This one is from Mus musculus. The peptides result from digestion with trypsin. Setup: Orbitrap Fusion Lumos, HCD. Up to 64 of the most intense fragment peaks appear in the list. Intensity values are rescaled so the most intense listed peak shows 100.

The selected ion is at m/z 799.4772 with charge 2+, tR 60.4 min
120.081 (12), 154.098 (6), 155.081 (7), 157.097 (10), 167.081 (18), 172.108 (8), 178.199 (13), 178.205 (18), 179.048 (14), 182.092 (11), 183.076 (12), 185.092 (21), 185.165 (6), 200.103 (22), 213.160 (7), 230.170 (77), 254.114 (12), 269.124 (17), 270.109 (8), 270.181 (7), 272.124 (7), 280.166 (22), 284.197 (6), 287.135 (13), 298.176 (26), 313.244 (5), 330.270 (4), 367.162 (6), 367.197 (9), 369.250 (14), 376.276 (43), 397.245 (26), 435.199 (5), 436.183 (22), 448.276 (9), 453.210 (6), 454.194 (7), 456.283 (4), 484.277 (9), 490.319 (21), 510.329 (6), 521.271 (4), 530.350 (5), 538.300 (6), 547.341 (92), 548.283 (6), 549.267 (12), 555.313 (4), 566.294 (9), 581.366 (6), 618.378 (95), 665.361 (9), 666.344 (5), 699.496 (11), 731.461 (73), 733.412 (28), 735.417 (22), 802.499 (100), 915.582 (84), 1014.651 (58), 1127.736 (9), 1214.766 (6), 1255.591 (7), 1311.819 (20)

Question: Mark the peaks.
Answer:
376.28: y(1) +K(+229.16)
490.32: y(2) +N
547.34: y(3) +G
618.38: y(4) +A
731.46: y(5) +L
802.50: y(6) +A
915.58: y(7) +I
1014.65: y(8) +V
1127.74: y(9) +I
1214.77: y(10) +S
1311.82: y(11) +P
200.10: b(2) +QA
287.14: b(3) +S
182.09: b(2)-H2O
183.08: b(2)-NH3
269.12: b(3)-H2O
270.11: b(3)-NH3
367.16: b(4)-NH3
453.21: b(5)-H2O
454.19: b(5)-NH3
566.29: b(6)-H2O
665.36: b(7)-H2O
666.34: b(7)-NH3
172.11: a(2)
157.10: int(SP-CO)
167.08: int(SP-H2O)
185.09: int(SP)
185.17: int(IV-CO)
213.16: int(IV)
254.11: int(SPS-H2O)
272.12: int(SPS)
280.17: int(PSI-H2O)
284.20: int(VIA)
298.18: int(PSI)
369.25: int(IALA)
397.25: int(PSIV)
510.33: int(PSIVI)
581.37: int(PSIVIA)
230.17: intact tag

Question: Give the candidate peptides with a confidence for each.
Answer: QASPSIVIALAGNK(+229.16)
Estimated confidence: 99%

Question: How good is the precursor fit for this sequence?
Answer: Calculation gives m/z 799.4774, hence an error of -0.2 ppm.